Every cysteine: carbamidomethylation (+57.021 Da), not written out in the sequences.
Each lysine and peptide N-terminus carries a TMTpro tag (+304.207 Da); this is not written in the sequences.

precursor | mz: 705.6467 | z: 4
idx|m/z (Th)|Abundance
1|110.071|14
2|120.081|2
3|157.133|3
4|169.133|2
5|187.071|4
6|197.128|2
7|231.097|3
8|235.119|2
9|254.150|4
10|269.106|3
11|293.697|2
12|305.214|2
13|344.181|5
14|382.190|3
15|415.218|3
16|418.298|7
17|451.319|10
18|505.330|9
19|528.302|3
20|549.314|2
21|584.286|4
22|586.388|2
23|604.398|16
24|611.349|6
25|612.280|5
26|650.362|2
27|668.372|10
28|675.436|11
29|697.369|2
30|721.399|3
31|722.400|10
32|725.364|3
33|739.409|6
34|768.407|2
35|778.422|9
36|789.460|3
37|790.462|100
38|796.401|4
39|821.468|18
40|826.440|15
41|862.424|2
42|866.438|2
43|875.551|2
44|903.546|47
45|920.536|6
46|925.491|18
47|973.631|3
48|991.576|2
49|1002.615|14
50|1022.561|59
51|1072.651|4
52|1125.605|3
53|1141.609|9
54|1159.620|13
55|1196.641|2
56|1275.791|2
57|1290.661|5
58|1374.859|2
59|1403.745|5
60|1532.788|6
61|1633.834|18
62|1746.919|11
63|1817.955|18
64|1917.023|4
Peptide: ISVADLVAITELMHPVSAGCK (almost certain)
Mods: only the fixed ones
Chemical formula: C112[13C]14H213N27[15N]4O36S2
Mass error: -0.2 ppm
Share of listed intensity explained: 79%
Bond coverage: 19 of 20
Protein match: glutathione transferase (Gstt3, A0A8I6GKZ0)
Species: Rattus norvegicus
Measured neutral mass: 2818.558 Da
Specificity: one end was not made by the enzyme
Stretches of unproven order: P15-V16
Fragment assignments:
110.071  Imm-H
169.133  PV-CO internal
187.071  AD internal
197.128  PV internal
231.097  TE internal
235.119  HP internal
269.106  MH internal
305.214  intact tag
344.181  ITE internal
382.190  LMH internal
415.218  AITE internal
418.298  b1
451.319  y1
505.330  b2
586.388  b3-H2O
604.398  b3
611.349  y2
650.362  y3-H2O
668.372  y3
675.436  b4
721.399  y4-H2O
739.409  y4
790.462  b5
826.440  y5
875.551  a6
903.546  b6
1002.615  b7
1022.561  y7
1141.609  y8-H2O
1159.620  y8
1290.661  y9
1403.745  y10
1532.788  y11
1633.834  y12
1746.919  y13
1817.955  y14
1917.023  y15

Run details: The sample derives from Rattus norvegicus. The digesting enzyme was trypsin. Analysis was carried out on Q Exactive HF.